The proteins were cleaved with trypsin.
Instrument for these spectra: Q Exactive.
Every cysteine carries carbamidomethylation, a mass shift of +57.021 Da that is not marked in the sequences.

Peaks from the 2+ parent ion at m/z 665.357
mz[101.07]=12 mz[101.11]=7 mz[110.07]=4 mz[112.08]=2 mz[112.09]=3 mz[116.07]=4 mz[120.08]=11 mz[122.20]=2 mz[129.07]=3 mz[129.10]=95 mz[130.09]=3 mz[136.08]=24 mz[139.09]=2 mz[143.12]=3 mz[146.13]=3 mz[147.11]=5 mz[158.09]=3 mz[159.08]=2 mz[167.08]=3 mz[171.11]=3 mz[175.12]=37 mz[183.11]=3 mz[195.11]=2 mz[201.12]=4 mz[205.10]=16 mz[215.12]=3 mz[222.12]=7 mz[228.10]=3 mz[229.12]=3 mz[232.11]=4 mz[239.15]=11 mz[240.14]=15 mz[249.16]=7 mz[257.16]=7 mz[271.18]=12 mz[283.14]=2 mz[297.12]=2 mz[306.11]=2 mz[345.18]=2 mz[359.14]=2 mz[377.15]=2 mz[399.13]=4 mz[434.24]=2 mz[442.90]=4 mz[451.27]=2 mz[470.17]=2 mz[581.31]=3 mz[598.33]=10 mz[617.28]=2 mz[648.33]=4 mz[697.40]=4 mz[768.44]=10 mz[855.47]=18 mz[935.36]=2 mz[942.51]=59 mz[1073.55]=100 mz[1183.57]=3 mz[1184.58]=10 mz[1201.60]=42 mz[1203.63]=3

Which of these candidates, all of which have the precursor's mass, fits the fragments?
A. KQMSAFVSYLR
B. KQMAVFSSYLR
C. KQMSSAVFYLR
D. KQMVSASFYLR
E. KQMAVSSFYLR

C fits best.

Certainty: 99%
Assignments: y9 at 1073.55, y8 at 942.51, y10 at 1201.60, y1 at 175.12, imm(Y) at 136.08, y7 at 855.47, b2-17 at 240.14, y2-17 at 271.18, imm(Q) at 101.07, b2-18 at 239.15, imm(F) at 120.08, y10-17 at 1184.58, y4 at 598.33, y6 at 768.44, a1 at 101.11, b2 at 257.16, y5 at 697.40, int AV at 171.11, y4-17 at 581.31, imm(R-17) at 112.09, int AV-28 at 143.12, y1-17 at 158.09, int SA at 159.08, y3-17 at 434.24, int SSAV at 345.18, int MSS at 306.11, y3 at 451.27